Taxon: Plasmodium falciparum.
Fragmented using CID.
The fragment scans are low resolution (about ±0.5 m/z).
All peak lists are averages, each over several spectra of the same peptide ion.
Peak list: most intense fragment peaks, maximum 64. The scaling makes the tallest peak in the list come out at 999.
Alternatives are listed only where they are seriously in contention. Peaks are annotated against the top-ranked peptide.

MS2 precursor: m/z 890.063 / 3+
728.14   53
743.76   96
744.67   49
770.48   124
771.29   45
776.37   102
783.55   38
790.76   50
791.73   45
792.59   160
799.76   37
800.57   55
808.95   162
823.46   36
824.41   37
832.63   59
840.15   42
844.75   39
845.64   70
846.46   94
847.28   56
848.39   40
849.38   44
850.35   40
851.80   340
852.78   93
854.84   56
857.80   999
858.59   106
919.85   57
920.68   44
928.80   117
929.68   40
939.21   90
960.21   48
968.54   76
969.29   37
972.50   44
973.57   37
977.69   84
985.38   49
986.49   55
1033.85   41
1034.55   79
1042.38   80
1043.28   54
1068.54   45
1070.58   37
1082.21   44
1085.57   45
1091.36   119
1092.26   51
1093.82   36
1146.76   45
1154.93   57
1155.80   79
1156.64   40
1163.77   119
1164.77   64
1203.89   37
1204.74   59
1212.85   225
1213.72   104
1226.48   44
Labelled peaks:
939.21 y8
792.59 y13 2+
977.69 y16 2+
1091.36 y18 2+
846.46 y21 3+
1085.57 b9
770.48 y7-H3PO4
1163.77 y20-H3PO4 2+
808.95 y20 3+ or b21-H3PO4 3+
1212.85 y20 2+ or b21-H3PO4 2+
857.80 precursor-H3PO4 3+
771.29 y7-H3PO4 iso1
What it could be:
#1 MLNENIEQIKQEQMASNS(+79.97)DTHK - uncertain
#2 MLNENIEQIKQEQMASNSDT(+79.97)HK - outside chance
#3 MLNENIEQIKQEQMAS(+79.97)NSDTHK - outside chance